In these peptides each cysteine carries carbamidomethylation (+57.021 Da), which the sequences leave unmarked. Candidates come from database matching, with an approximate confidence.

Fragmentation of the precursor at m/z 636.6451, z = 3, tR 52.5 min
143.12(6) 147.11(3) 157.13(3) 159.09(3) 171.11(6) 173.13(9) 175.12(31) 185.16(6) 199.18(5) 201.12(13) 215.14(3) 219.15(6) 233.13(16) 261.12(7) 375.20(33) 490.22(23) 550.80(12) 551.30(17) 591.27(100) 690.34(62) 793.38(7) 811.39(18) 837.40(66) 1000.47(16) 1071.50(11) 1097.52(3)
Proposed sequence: FDKGYISPYFVTDAER
Assignment confidence: near certain
Molecular formula: C89H126N20O27 | Calculated monoisotopic mass: 1906.9101 Da | Precursor mass error: +1.7 ppm | Bond coverage: 8 of 15 | Precursor neutral mass: 1906.913 Da
Identified fragments: {"173.13": "int IS-CO", "175.12": "y1", "201.12": "int IS", "233.13": "int PY-CO", "261.12": "int PY", "375.20": "y3", "490.22": "y4", "591.27": "y5", "690.34": "y6", "793.38": "b7-H2O", "811.39": "b7", "837.40": "y7", "1000.47": "y8", "1097.52": "y9"}

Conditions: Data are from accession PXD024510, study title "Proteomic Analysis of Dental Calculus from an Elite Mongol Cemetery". Dental calculus demineralised and proteins extracted by SP3 modified for calculus, trypsin digestion; nanoLC on C18 HSS T3 column, Q Exactive or Q Exactive HF, data-dependent top-12 HCD. Enzyme: trypsin.